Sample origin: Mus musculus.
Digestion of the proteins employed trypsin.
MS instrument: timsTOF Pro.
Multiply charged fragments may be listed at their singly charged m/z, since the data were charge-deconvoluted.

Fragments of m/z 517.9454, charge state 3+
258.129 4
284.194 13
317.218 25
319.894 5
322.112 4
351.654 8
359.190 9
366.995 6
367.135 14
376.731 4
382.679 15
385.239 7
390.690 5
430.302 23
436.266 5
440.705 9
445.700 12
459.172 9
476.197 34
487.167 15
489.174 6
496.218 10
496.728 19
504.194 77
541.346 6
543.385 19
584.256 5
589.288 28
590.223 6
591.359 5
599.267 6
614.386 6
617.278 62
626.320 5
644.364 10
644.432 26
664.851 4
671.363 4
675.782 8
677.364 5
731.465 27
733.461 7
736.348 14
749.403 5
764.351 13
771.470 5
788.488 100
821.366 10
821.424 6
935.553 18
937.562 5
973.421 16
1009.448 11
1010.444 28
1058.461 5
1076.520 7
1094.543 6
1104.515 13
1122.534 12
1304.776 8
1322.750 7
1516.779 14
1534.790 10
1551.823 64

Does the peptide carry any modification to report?
No.

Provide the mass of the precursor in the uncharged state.
That works out to 1550.814 Da: (m/z − 1.00728) × 3.

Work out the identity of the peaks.
788.488 is y8, 504.194 is b4, 1551.823 is prec, 617.278 is b5, 476.197 is a4, 589.288 is a5, 731.465 is y7, 644.432 is y6, 317.218 is y3, 430.302 is y4, 543.385 is y5, 935.553 is y9, 487.167 is b4-17, 382.679 is b6^2, 736.348 is a6, 367.135 is b3, 764.351 is b6, 284.194 is int LLG, 1104.515 is b10-18, 445.700 is b8-18^2, 1122.534 is b10, 1009.448 is b9, 821.366 is b7, 496.218 is b9-18^2, 359.190 is int GSTL, 1322.750 is y12, 1094.543 is a10, 599.267 is b5-18

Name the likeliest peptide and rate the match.
DNHHLFGSTLLGIK, probability 0.99

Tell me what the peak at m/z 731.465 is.
You are looking at y7 at m/z 731.465, which corresponds to the last 7 residues (STLLGIK), charge 1+.

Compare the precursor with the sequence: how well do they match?
A theoretical m/z of 517.9475 puts the error at -4.0 ppm.

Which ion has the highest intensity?
m/z 788.488 represents y8, namely the last 8 residues (GSTLLGIK), charge 1+.